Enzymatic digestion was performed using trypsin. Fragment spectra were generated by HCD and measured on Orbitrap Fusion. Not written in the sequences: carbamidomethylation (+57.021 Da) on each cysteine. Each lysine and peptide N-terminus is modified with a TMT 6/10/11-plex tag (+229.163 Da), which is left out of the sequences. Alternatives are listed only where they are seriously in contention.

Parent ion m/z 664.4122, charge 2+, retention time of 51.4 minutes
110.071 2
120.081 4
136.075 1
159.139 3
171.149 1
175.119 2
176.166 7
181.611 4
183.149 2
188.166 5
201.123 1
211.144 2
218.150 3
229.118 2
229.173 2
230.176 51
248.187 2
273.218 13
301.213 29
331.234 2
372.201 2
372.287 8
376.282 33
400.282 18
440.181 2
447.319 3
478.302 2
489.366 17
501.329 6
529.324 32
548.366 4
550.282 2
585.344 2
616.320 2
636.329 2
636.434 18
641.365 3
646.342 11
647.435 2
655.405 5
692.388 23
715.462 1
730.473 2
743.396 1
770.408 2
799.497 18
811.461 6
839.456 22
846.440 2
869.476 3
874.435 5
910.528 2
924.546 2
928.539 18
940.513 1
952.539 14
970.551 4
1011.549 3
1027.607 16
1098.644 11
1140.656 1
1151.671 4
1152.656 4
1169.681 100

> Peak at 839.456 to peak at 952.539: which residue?
The interval measures 113.083 and matches leucine or isoleucine (L/I), residue mass 113.084.

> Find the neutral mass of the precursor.
A neutral mass of 1326.810 Da follows from (m/z − 1.00728) × 2.

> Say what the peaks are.
376.282: y1, 489.366: y2, 636.434: y3, 799.497: y4, 928.539: y5, 1027.607: y6, 301.213: b1, 400.282: b2, 529.324: b3, 692.388: b4, 839.456: b5, 952.539: b6, 910.528: y5-H2O, 273.218: a1, 372.287: a2, 501.329: a3, 811.461: a5, 924.546: a6, 655.405: prec-H2O^2, 120.081: Imm-F, 136.075: Imm-Y

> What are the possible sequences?
AVEYFLK
Chance of being right: 0.99
Not ruled out: none close

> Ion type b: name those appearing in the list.
b1, b2, b3, b4, b5 and b6.

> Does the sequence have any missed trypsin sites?
Count: 0.

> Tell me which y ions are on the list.
y1, y2, y3, y4, y5 and y6.